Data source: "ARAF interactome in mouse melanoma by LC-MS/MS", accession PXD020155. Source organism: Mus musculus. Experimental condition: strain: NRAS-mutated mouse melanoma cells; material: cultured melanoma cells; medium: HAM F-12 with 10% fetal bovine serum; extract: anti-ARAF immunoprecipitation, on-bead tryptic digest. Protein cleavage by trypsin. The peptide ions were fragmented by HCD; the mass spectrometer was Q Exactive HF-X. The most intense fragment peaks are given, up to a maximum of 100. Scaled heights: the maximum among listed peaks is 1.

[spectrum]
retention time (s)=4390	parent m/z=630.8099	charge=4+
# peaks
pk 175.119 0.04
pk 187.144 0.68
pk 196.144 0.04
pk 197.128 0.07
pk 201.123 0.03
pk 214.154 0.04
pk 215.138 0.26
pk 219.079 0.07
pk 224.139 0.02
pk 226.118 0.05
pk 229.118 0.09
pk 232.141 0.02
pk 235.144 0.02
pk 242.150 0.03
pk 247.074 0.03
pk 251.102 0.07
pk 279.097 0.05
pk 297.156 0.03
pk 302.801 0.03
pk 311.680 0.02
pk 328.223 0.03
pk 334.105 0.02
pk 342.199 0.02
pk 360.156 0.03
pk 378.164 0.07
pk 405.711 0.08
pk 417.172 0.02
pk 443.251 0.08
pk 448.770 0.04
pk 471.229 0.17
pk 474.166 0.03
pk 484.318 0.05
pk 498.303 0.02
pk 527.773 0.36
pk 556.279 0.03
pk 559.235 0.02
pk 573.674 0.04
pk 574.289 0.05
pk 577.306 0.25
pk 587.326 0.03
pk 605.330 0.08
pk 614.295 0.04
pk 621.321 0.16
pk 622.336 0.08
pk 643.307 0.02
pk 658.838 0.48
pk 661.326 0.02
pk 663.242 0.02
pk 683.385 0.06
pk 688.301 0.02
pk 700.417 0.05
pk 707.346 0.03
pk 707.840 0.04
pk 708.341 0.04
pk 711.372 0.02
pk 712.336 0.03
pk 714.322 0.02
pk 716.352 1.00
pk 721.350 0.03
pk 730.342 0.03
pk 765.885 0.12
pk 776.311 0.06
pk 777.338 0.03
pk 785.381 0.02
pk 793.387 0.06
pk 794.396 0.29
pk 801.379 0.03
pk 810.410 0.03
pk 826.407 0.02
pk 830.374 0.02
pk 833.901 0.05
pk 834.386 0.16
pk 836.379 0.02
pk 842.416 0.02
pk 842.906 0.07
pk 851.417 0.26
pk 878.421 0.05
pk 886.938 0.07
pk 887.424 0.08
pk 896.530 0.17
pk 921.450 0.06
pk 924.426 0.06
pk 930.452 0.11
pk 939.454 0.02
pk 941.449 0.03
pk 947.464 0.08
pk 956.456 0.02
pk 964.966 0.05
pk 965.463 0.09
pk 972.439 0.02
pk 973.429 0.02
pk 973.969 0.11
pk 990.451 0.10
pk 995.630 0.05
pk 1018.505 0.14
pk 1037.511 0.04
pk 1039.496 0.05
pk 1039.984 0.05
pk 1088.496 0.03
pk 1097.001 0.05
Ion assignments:
175.119: y1 +R
232.141: y2 +G
311.680: y5 2+ +PHR
810.410: y7 +GM
405.711: y7 2+
941.449: y8 +M
471.229: y8 2+
527.773: y9 2+ +I
577.306: y10 2+ +V
658.838: y11 2+ +Y
716.352: y12 2+ +D
765.885: y13 2+ +V
794.396: y14 2+ +G
851.417: y15 2+ +N
886.938: y16 2+ +A
930.452: y17 2+ +S
973.969: y18 2+ +S
1039.496: y19 2+ +M
1097.001: y20 2+ +D
215.138: b2 +TI
328.223: b3 +I
443.251: b4 +D
574.289: b5 +M
661.326: b6 +S
990.451: b10
605.330: y5-NH3
793.387: y7-NH3
924.426: y8-NH3
1037.511: y9-NH3
707.346: y12-H2O 2+
707.840: y12-NH3 2+
842.416: y15-H2O 2+
842.906: y15-NH3 2+
878.421: y16-NH3 2+
921.450: y17-H2O 2+
964.966: y18-H2O 2+
965.463: y18-NH3 2+
1088.496: y20-NH3 2+
197.128: b2-H2O
556.279: b5-H2O
643.307: b6-H2O
730.342: b7-H2O
801.379: b8-H2O
972.439: b10-H2O
973.429: b10-NH3
187.144: a2
201.123: ID-CO internal
219.079: MS internal
229.118: ID internal
247.074: DM internal
251.102: DY-CO internal
279.097: DY internal
334.105: DMS internal
342.199: IID internal
360.156: IDM internal
378.164: VDY internal
708.341: y12-NH3 2+ iso1
Peptide candidates:
  TIIDMSSANGVDYVIMGMPHRGR (confidence 99%)
Modifications: none; Chemical formula: C106H174N32O33S3; Mass error: +0.9 ppm; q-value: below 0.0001; Protein match: 2-oxoglutarate dehydrogenase complex component E1 (Ogdh, Q60597); Species: Mus musculus